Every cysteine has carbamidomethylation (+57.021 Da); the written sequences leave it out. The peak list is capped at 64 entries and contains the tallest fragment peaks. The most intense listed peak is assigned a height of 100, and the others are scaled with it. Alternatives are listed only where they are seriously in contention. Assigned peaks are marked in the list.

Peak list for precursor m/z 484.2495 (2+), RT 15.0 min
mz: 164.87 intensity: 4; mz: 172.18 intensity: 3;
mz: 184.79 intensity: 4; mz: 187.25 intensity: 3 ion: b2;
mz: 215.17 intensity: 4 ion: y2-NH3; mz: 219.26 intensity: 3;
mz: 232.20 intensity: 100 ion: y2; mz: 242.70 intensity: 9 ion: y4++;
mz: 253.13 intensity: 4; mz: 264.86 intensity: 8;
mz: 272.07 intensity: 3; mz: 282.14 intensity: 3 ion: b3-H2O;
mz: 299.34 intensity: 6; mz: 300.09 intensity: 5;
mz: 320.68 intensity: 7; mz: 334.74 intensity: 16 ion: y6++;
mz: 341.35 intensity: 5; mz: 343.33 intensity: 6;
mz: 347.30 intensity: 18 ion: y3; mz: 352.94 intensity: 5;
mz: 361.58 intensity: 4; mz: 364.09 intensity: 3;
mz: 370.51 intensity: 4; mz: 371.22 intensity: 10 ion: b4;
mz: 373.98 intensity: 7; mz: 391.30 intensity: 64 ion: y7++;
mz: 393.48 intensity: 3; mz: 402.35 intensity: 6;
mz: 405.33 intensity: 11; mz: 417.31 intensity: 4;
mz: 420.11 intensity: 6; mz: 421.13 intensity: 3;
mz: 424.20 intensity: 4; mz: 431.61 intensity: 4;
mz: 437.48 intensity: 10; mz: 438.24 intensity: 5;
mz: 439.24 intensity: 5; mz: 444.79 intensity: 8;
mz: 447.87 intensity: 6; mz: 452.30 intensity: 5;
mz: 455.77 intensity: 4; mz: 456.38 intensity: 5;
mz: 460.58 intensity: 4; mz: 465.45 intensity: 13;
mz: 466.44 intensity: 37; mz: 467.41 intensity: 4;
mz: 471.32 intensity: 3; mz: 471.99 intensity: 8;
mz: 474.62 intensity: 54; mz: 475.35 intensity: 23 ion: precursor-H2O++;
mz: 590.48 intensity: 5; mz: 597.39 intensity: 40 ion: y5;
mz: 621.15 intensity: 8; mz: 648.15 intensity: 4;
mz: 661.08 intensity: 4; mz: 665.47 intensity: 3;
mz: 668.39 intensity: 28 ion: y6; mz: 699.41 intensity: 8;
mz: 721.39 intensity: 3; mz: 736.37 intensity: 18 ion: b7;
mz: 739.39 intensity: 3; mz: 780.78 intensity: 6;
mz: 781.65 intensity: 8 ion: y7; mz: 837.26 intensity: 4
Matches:
* GELALHN[Deamidated]GR	99%
PTMs: deamidation on N7; Chemical formula: C40H66N14O14; Precursor error: -4.0 ppm; Intensity explained: 50%; Bonds covered: 6 of 8; Measured neutral mass: 966.484 Da; Stretches of unproven order: G1-E2, G8-R9

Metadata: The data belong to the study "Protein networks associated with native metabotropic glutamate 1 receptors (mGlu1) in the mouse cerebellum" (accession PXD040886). This sample is of Mus musculus origin. Digestion enzyme: trypsin. Instrument used: LTQ Orbitrap. Fragmentation used: CID. Fragment tolerance: 0.5 m/z.